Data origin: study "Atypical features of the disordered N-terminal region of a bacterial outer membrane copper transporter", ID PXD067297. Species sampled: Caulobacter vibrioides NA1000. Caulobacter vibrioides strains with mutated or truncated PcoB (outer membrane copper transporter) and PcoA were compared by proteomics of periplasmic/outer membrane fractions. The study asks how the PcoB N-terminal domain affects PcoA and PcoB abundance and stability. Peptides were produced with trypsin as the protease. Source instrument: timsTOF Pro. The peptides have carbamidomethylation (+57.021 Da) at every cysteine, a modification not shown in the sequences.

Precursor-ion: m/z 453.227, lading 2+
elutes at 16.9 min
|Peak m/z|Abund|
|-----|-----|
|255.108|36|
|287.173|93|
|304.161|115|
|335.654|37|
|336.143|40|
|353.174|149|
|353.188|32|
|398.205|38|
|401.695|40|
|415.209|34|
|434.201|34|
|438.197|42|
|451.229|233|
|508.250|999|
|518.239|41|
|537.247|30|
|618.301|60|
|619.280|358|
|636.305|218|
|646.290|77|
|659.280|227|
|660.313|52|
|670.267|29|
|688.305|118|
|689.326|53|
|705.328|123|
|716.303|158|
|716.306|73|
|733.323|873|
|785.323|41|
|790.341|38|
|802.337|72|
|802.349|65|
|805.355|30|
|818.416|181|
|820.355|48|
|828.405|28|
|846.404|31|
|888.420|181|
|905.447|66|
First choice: SLS[Dehydrated]QGFER
P(correct): 90%
Next best: -
Formula: C39H60N12O13
Calculated monoisotopic mass: 904.4403 Da
Explained intensity: 53%
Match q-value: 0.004
From protein: OAR protein (CCNA_00974, A0A0H3C6X0)
Species: Caulobacter vibrioides
Observed mass: 904.439 Da
Order not shown by the fragments: E7-R8
Annotation: 255.108 (S[Dehydrated]QG internal), 304.161 (y2), 353.174 (y6++), 398.205 (b4), 434.201 (y3-NH3), 438.197 (b5-NH3), 451.229 (y3), 508.250 (y4), 618.301 (y5-H2O), 619.280 (y5-NH3), 636.305 (y5), 688.305 (y6-NH3), 705.328 (y6), 818.416 (y7), 905.447 (precursor)